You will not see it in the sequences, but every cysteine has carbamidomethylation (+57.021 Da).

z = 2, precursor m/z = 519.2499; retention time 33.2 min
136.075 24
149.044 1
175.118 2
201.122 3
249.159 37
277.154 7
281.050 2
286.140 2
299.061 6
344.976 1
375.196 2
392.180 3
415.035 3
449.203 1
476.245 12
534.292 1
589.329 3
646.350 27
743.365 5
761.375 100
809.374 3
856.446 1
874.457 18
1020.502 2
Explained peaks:
m/z 175.118: y1
m/z 809.374: y6
m/z 201.122: a2
m/z 136.075: immonium Y
Leading candidate: DIEDIYNR
Est. probability: 0.90
Modifications: none
Mass error: +2.6 ppm
Probably mixed in: YLDGLTAER (2+, m/z 519.27): b2 277.154, y3 375.196, b3 392.180, b4 449.203, y4 476.245, y5 589.329, y6 646.350, y7 761.375, y8 874.457

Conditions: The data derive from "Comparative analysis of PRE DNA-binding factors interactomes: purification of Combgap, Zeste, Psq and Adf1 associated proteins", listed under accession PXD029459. Origin (species): Drosophila melanogaster. Experimental condition: strain: S2 cells; material: nuclear extract; extract: immunoprecipitation eluate. Protein cleavage by trypsin. The measurements were made on Orbitrap Fusion Lumos.